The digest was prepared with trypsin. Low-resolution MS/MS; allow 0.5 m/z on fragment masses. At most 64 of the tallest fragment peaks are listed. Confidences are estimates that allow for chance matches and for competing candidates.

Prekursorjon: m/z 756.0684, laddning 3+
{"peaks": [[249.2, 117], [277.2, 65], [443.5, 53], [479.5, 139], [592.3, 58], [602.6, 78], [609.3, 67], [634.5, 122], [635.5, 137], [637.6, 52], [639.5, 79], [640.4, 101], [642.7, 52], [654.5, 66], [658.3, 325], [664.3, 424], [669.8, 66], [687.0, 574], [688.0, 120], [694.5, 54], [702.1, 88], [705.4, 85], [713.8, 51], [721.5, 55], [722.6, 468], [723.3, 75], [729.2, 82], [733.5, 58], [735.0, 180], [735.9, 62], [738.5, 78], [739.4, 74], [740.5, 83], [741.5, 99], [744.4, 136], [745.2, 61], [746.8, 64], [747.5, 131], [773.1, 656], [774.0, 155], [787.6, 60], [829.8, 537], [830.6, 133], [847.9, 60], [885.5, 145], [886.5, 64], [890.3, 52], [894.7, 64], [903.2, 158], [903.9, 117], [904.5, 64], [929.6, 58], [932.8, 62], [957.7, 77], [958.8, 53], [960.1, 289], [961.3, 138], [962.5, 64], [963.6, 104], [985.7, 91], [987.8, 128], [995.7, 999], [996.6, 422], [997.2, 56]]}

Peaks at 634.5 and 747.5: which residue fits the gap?
The difference is 113.0, which corresponds to leucine or isoleucine (L/I), residue mass 113.1.

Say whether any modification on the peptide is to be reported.
Modified: yes (oxidation on M5).

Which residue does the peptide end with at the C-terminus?
Arginine (R).

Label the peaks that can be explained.
634.5 -> y5; 747.5 -> y6; 957.7 -> y8; 479.5 -> y8^2+; 658.3 -> y11^2+; 687.0 -> y12^2+; 722.6 -> y13^2+; 773.1 -> y14^2+; 829.8 -> y15^2+; 903.2 -> y16^2+; 960.1 -> y17^2+; 995.7 -> y18^2+; 664.3 -> y18^3+; 702.1 -> y19^3+; 277.2 -> b2; 609.3 -> b5; 705.4 -> b6-NH3; 249.2 -> a2; 958.8 -> y8 isotope

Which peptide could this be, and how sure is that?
{"YLANM[Oxidation]LTAGNDEPIIFALKR": 0.99}

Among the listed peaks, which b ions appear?
b2 and b5.